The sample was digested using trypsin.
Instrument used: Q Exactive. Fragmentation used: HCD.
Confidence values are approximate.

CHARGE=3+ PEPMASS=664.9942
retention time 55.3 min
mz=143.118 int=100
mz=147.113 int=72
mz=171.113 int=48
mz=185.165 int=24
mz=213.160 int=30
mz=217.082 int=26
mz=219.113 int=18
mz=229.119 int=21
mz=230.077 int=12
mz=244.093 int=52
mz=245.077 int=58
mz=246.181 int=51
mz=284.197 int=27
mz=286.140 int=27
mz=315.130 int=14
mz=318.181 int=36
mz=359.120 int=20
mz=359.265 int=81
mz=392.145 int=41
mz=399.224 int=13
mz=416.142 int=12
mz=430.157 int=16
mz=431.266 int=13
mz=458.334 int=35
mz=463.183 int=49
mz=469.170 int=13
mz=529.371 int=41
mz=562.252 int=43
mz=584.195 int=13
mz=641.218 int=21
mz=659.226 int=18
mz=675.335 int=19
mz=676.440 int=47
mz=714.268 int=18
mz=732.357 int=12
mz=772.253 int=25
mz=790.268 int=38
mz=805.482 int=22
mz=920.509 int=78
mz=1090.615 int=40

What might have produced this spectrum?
{"AGDADGDGMIGIDEFAVLVK": 0.99}

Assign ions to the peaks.
143.12 internal IG-CO; 147.11 y1; 171.11 internal IG; 185.17 internal VL-CO; 213.16 internal VL; 217.08 internal DE-CO; 219.11 internal FA; 229.12 internal ID; 230.08 internal GDG; 244.09 b3; 245.08 internal DE; 246.18 y2; 284.20 internal IGI; 286.14 internal GID; 315.13 b4; 318.18 internal FAV; 359.12 internal GDAD; 359.27 y3; 392.15 internal DEF; 399.22 internal IGID; 430.16 b5; 431.27 internal FAVL; 458.33 y4; 463.18 internal DEFA; 469.17 b6-H2O; 529.37 y5; 584.20 b7-H2O; 641.22 b8-H2O; 659.23 b8; 676.44 y6; 772.25 b9-H2O; 790.27 b9; 805.48 y7; 920.51 y8; 1090.62 y10

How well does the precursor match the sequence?
Compared with the calculated m/z (664.9909), the error amounts to +4.9 ppm.

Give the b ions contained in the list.
b3, b4, b5, b8 and b9.

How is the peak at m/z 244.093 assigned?
Ion b3 is the peak at m/z 244.093: the first 3 residues (AGD), charge 1+.

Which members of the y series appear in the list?
y1, y2, y3, y4, y5, y6, y7, y8 and y10.